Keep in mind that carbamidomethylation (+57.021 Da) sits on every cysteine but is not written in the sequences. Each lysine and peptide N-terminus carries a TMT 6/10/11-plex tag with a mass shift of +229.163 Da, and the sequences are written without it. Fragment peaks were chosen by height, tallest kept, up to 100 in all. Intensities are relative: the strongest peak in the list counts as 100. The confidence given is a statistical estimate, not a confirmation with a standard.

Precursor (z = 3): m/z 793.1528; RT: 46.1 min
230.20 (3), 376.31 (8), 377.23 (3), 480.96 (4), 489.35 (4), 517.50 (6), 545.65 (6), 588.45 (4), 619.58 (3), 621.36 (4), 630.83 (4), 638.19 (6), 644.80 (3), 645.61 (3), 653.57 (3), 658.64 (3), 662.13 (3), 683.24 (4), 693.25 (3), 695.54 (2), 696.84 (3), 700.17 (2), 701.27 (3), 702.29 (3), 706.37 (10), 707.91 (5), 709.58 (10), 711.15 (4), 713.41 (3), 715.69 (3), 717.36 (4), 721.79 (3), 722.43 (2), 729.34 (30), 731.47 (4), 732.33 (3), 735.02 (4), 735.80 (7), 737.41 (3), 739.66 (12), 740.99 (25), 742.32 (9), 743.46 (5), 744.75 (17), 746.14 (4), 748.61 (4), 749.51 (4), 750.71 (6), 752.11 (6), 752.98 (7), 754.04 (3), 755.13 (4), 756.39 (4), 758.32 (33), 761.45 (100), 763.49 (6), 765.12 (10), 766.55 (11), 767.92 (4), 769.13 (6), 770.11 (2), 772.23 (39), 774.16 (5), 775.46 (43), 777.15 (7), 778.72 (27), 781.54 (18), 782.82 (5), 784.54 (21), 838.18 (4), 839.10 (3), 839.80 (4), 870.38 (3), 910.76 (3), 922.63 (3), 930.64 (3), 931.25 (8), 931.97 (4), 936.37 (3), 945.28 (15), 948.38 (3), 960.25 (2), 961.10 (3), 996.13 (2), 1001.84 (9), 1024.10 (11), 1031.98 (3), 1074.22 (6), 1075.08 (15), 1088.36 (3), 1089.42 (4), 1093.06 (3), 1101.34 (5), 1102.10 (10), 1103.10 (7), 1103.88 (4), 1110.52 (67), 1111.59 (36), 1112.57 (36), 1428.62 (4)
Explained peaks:
m/z 376.31: y1 +K
m/z 931.25: y10++
m/z 1024.10: y12++ +GE
m/z 588.45: b4
m/z 709.58: b9++
m/z 766.55: b10++ +N
m/z 945.28: b11++ +K
m/z 1001.84: b12++ +I
Assignment: TGEALKTEENKIK, probability 90%
Modifications: only the fixed ones
Formula: C94[13C]16H189N21[15N]4O31
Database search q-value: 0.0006
Source protein: Apoptosis inhibitor 5 (API5, Q9BZZ5)
Order taken from the database: G2-E3, L5-E9

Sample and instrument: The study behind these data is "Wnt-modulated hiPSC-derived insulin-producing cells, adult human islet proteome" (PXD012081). The sample analysed here came from Homo sapiens. Recorded for this sample: run type: fraction series; material: hiPSC-derived pancreatic endocrine cells and adult pancreatic islets (mixed in TMT pool); extract: basic pH reversed-phase peptide fraction. The peptides come from proteins digested with trypsin. Data were collected with CID fragmentation on Orbitrap Fusion. Expect fragment mass errors of up to 0.5 m/z.